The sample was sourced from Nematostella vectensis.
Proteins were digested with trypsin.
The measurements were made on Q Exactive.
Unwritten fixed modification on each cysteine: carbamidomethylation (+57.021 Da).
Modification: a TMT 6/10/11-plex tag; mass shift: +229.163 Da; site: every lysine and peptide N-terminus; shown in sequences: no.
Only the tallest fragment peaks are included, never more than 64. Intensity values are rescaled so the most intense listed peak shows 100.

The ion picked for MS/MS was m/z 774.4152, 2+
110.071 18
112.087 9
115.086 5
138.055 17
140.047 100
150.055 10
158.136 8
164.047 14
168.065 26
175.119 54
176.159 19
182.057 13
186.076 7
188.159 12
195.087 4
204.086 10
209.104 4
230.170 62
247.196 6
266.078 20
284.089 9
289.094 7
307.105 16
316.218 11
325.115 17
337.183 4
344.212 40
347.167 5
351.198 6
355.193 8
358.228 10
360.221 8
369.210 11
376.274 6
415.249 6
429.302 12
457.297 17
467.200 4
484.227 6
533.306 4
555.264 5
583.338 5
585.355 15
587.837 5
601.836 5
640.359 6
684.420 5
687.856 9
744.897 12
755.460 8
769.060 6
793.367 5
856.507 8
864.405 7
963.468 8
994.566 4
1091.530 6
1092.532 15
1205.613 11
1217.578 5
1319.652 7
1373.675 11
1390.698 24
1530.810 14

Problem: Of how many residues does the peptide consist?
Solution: 12 amino acid residues.

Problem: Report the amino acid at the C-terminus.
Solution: R, that is, arginine.

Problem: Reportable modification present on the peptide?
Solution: No modifications to list.

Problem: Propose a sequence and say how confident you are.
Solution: NIQVATHAHGDR
Match confidence: confident
Lower-ranked matches: n/a

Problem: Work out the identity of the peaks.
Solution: 175.119 is y1, 347.167 is y3, 484.227 is y4, 555.264 is y5, 793.367 is y7, 864.405 is y8, 963.468 is y9, 1091.530 is y10, 344.212 is b1, 457.297 is b2, 585.355 is b3, 684.420 is b4, 755.460 is b5, 856.507 is b6, 467.200 is y4-NH3, 316.218 is a1, 429.302 is a2, 110.071 is immonium H, 112.087 is immonium R-NH3, 230.170 is intact tag

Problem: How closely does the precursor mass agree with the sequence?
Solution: Theoretical m/z 774.4156; mass error -0.6 ppm.